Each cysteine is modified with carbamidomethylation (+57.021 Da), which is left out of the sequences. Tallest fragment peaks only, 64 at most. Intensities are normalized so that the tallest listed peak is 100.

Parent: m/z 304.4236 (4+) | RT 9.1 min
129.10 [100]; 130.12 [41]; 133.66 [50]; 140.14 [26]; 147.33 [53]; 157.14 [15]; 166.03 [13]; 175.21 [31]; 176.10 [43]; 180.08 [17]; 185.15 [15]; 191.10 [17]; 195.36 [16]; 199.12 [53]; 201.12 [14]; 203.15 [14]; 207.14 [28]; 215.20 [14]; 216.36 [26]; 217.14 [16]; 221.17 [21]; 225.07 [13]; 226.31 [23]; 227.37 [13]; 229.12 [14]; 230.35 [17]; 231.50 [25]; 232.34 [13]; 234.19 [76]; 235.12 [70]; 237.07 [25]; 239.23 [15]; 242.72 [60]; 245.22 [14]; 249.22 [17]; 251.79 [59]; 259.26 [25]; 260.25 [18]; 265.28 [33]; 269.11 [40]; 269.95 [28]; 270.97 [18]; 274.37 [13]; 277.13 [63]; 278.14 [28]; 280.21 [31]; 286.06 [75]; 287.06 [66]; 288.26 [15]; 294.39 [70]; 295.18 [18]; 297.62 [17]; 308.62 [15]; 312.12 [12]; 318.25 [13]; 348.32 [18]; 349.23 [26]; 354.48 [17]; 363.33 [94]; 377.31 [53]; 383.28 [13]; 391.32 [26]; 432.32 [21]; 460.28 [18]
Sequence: HRPKPHLDSK, secure
Modified residues: none
Molecular formula: C53H87N19O14
Monoisotopic mass: 1213.6680 Da
Explained intensity: 20%
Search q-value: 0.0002
Observed mass: 1213.665 Da
Order not shown by the fragments: H1-R2, K4-H6
Ion assignments: y1 147.33, y2 234.19, b2 294.39, y3 349.23, a3 363.33, b6(2+) 377.31, b3 391.32

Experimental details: The material is from Homo sapiens. Experimental condition: run type: fraction series; strain: HCCLM3; material: cultured cells; health: hepatocellular carcinoma; medium: DMEM with 10% fetal bovine serum; extract: whole-cell lysate tryptic peptides, high-pH reversed-phase fractionated; fraction: 3. Digestion enzyme: trypsin. Instrument: Q Exactive HF (fragmentation by HCD). Expect fragment mass errors of up to 0.5 m/z.